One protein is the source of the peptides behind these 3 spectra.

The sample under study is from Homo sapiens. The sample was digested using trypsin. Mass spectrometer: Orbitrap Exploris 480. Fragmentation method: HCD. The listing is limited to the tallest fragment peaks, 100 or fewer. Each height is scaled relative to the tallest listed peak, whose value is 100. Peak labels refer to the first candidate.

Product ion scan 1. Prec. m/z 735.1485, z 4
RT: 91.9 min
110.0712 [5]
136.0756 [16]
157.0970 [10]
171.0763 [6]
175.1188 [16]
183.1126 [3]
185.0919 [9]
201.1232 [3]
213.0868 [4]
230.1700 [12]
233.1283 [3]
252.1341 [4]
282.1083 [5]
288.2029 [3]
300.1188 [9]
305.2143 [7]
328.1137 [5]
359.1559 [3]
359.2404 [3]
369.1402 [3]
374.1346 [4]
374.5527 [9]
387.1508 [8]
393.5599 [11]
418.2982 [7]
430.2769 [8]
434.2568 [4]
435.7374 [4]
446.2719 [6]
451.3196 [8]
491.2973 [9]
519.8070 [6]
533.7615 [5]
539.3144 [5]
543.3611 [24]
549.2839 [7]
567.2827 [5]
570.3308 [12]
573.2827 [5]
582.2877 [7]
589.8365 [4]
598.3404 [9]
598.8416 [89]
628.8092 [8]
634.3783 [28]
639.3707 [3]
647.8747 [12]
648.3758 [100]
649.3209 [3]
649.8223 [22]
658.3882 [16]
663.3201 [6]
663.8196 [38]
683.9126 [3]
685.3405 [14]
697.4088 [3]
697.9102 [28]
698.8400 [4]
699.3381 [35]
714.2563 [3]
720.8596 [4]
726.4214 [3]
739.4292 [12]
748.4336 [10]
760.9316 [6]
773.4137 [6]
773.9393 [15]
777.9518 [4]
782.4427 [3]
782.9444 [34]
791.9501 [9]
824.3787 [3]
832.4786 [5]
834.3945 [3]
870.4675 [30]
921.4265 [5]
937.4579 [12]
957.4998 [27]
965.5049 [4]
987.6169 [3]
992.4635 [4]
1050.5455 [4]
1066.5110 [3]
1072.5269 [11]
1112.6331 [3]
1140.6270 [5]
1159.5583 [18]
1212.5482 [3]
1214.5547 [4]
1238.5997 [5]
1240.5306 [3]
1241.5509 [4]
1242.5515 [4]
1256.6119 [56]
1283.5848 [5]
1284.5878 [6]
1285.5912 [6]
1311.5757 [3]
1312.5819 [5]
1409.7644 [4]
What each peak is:
175.1188	y1
288.2029	y2
359.2404	y3
430.2769	y4
543.3611	y5
658.3882	y6
773.4137	y7
870.4675	y8
435.7374	y8²⁺
957.4998	y9
1072.5269	y10
1159.5583	y11
1256.6119	y12
628.8092	y12²⁺
434.2568	b1
549.2839	b2
491.2973	b3²⁺
519.8070	b4²⁺
570.3308	b5²⁺
598.8416	b6²⁺
648.3758	b7²⁺
697.9102	b8²⁺
748.4336	b9²⁺
791.9501	b10²⁺
1238.5997	y12-H2O
589.8365	b6-H2O²⁺
639.3707	b7-H2O²⁺
739.4292	b9-H2O²⁺
782.9444	b10-H2O²⁺
832.4786	b11-H2O²⁺
157.0970	internal GV
183.1126	internal VT-H2O
185.0919	internal PS
201.1232	internal VT
213.0868	internal PD
282.1083	internal PSD-H2O
300.1188	internal PSD
328.1137	internal PDD
387.1508	internal PSDS
305.2143	whole tag
Shortlist:
1. (tmtpro)-EDK(tmtpro)GTGVVTSVPSDSPDDIAALR - confident

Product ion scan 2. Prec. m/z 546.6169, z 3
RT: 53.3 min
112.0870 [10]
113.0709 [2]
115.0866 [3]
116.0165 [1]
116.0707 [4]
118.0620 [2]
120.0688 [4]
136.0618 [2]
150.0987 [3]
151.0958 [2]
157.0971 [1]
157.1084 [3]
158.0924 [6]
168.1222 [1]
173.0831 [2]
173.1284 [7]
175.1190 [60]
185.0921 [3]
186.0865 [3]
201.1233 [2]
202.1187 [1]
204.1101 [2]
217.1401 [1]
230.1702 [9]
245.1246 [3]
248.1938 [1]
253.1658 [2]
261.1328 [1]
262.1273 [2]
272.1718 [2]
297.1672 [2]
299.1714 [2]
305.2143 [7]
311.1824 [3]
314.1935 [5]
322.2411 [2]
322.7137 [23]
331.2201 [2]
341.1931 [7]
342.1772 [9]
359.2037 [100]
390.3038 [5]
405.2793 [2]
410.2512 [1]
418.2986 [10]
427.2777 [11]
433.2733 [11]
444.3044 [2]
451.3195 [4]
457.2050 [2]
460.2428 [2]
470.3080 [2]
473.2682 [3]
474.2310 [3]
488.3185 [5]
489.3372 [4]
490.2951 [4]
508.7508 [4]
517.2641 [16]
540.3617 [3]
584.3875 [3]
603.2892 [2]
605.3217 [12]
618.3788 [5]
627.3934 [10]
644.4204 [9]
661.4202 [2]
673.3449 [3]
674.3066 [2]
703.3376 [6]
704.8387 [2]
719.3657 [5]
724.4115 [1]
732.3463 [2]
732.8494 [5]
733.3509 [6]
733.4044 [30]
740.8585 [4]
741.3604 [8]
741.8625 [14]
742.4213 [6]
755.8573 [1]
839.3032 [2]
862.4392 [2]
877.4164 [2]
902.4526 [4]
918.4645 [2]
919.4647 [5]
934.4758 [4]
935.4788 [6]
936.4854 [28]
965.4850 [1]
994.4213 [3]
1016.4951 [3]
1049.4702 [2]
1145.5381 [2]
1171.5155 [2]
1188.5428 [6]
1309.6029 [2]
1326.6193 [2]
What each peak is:
175.1190	y1
331.2201	y2
444.3044	y3
644.4204	y5
322.7137	y5²⁺
460.2428	y7²⁺
517.2641	y8²⁺
603.2892	y10²⁺
433.2733	b1
490.2951	b2
605.3217	b3
719.3657	b4
994.4213	b6
157.1084	y1-H2O
158.0924	y1-NH3
314.1935	y2-NH3
427.2777	y3-NH3
540.3617	y4-NH3
627.3934	y5-NH3
742.4213	y6-NH3
902.4526	y7-NH3
1016.4951	y8-NH3
508.7508	y8-NH3²⁺
1188.5428	y10-NH3
473.2682	b2-NH3
405.2793	a1
470.3080	internal SIIR
112.0870	imm(R-NH3)
305.2143	whole tag
Shortlist:
1. (tmtpro)-QGDNC(cam)DSIIRR - confident

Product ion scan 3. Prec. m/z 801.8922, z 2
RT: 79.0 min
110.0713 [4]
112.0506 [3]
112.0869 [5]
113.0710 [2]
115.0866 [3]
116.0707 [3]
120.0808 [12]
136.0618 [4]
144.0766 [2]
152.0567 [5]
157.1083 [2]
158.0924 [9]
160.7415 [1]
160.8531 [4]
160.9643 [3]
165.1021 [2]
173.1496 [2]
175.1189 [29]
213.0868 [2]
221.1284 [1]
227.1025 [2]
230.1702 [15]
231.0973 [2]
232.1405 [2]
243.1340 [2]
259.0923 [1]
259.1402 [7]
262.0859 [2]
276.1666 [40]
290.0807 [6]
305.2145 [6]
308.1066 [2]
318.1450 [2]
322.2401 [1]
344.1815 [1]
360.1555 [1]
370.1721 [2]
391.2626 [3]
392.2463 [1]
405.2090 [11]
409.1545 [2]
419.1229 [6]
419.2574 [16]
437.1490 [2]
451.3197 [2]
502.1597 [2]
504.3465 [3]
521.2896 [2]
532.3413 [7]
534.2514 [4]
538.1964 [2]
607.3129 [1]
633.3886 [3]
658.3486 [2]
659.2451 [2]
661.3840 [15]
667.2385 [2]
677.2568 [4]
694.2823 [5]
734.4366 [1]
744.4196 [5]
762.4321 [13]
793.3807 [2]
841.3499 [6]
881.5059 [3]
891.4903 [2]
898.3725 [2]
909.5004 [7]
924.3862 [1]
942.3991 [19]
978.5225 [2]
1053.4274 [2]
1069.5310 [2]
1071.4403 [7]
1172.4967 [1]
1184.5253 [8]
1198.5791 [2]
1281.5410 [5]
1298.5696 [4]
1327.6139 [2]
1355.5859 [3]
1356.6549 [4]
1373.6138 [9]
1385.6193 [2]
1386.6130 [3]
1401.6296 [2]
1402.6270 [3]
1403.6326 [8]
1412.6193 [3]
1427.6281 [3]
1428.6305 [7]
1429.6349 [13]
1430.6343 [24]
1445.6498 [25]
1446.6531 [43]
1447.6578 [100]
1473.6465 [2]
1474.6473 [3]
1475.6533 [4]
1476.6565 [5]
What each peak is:
175.1189	y1
276.1666	y2
405.2090	y3
534.2514	y4
694.2823	y5
841.3499	y6
942.3991	y7
1071.4403	y8
1184.5253	y9
419.2574	b1
532.3413	b2
661.3840	b3
762.4321	b4
909.5004	b5
1069.5310	b6
1198.5791	b7
1327.6139	b8
157.1083	y1-H2O
158.0924	y1-NH3
259.1402	y2-NH3
677.2568	y5-NH3
924.3862	y7-H2O
1053.4274	y8-H2O
744.4196	b4-H2O
891.4903	b5-H2O
391.2626	a1
504.3465	a2
633.3886	a3
734.4366	a4
881.5059	a5
793.3807	precursor-NH3²⁺
344.1815	internal LET
409.1545	internal TFC(cam)
419.1229	internal C(cam)EE
437.1490	internal FC(cam)E
538.1964	internal ETFC(cam)
112.0869	imm(R-NH3)
120.0808	imm(F)
305.2145	whole tag
Shortlist:
1. (tmtpro)-NLETFC(cam)EETR - confident

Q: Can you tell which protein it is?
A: Leucine--tRNA ligase, cytoplasmic (LARS1, Q9P2J5).

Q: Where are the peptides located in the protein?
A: EDKGTGVVTSVPSDSPDDIAALR (382-404), NLETFCEETR (549-558), QGDNCDSIIRR (1089-1099).

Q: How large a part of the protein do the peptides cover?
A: 44 out of 1176 residues (4%).